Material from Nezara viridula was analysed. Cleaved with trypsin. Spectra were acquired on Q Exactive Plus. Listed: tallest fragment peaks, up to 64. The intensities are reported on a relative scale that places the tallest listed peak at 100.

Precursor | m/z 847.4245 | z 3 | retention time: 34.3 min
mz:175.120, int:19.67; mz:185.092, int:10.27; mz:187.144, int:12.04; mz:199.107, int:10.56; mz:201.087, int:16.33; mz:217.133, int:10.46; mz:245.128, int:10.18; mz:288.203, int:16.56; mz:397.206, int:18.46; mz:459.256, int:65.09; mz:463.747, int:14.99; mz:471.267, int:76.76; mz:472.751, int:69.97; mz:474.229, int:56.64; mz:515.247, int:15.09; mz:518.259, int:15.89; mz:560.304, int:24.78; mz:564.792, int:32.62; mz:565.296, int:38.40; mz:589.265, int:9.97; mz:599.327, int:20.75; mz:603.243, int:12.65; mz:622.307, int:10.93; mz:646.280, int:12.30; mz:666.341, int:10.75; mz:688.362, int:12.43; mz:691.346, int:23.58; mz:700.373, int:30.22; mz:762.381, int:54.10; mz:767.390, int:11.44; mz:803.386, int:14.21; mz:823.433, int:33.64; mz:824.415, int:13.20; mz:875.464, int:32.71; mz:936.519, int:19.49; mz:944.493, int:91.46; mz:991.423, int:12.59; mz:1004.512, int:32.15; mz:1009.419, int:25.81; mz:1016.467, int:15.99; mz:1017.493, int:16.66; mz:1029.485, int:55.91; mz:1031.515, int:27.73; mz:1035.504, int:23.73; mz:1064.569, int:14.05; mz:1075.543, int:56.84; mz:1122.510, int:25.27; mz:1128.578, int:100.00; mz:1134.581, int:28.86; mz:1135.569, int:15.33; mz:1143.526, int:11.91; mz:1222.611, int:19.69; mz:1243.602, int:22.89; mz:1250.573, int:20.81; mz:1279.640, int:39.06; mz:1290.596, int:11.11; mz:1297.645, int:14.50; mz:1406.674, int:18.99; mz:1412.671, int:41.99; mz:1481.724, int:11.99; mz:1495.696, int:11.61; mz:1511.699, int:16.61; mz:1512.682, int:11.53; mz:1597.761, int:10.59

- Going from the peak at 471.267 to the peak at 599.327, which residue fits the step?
  Gap of 128.060 observed, consistent with residue mass 128.059 for glutamine (Q).

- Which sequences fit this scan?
  1) TPPTPATTGPGGVYDPSPFTQPAQR (probable)

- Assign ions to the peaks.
  y1	175.120
PS internal	185.092
b2	199.107
PF-CO internal	217.133
PF internal	245.128
b4	397.206
y8-H2O++	463.747
y4	471.267
y8++	472.751
y10++	564.792
b6	565.296
PGGVYD internal	589.265
y5	599.327
y11++	622.307
b7	666.341
y6	700.373
b8	767.390
b9	824.415
y8	944.493
b12-H2O	1017.493
y9	1031.515
b12	1035.504
y10	1128.578
b13	1134.581
y11	1243.602
b14-H2O	1279.640
b14	1297.645
y12	1406.674
b15	1412.671